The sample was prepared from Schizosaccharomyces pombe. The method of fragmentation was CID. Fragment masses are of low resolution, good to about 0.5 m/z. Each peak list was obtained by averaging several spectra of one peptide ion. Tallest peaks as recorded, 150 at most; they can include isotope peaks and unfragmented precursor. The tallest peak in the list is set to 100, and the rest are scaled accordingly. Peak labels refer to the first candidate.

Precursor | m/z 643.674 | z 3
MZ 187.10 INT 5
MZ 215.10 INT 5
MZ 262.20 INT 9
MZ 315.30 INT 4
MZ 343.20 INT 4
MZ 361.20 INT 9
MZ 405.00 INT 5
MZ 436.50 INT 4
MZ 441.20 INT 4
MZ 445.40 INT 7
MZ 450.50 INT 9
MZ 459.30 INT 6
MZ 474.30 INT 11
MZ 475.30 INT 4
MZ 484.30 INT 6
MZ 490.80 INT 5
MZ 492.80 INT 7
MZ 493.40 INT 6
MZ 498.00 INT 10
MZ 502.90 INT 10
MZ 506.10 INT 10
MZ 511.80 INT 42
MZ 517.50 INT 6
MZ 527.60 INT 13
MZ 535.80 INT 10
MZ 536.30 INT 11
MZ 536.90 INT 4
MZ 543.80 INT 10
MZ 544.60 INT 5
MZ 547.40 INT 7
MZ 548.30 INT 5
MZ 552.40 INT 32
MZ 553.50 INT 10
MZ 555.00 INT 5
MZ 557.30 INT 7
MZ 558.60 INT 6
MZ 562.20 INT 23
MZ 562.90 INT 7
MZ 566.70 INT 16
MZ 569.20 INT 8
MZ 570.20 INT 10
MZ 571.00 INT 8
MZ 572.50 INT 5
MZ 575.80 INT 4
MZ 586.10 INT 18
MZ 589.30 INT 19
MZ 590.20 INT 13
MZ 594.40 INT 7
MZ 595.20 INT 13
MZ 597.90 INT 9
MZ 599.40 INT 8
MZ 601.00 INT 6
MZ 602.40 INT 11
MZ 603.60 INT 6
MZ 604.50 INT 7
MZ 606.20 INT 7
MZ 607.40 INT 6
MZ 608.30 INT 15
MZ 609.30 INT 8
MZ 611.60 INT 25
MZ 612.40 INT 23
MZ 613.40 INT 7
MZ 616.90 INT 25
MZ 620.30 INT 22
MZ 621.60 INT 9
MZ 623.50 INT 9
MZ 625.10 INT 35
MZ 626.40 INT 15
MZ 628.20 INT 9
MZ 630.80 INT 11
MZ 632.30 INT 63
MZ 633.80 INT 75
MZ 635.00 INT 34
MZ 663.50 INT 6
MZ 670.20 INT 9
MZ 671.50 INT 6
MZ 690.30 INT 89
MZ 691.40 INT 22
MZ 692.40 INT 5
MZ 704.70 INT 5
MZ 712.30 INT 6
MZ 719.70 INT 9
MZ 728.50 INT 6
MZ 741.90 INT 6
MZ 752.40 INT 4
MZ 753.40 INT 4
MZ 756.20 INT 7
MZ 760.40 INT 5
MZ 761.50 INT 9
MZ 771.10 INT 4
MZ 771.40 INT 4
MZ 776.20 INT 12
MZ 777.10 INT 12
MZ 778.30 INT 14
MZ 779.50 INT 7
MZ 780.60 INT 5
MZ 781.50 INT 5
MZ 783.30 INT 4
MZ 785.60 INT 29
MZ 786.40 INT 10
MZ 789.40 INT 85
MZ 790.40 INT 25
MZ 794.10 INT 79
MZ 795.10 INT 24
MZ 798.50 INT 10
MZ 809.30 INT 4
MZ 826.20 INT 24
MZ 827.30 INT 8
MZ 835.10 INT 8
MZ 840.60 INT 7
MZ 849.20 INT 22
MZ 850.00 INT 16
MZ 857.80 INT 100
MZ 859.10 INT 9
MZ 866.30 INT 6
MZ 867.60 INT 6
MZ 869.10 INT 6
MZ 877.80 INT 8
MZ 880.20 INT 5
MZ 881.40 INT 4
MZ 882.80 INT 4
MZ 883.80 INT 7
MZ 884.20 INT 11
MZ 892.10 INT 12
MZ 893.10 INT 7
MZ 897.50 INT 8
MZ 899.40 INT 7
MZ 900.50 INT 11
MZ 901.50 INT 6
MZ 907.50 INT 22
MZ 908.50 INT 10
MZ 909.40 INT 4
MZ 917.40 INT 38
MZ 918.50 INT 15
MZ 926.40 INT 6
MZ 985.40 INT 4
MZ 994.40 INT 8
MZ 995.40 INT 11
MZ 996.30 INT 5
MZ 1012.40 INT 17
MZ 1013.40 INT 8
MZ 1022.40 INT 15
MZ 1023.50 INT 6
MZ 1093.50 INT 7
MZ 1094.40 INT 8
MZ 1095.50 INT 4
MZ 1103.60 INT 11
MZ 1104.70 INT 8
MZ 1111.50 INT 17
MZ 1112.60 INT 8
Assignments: 187.10: a2 | 215.10: b2 | 262.20: y2 | 361.20: y3 | 474.30: y4 | 475.30: y4 isotope | 552.40: y9^2 | 589.30: y5 | 620.30: b11^2 | 690.30: y6 | 691.40: y6 isotope | 712.30: b7 | 771.40: y7-H2O | 789.40: y7 | 790.40: y7 isotope | 794.10: y14^2 | 857.80: y15^2 | 892.10: b16^2 | 917.40: y8 | 918.50: y8 isotope | 1012.40: b9 | 1013.40: b9 isotope | 1103.60: y9 | 1104.70: y9 isotope
Candidate sequences:
#1 TIKPGNTNWQVTDIVDK [0.99]
Modified residues: none; Monoisotopic mass: 1928.0003 Da; Share of listed intensity explained: 32%; Backbone bonds with an ion: 12 of 16; Protein match: Curved DNA-binding protein (cdb4, Q09184); Protein positions: 158-174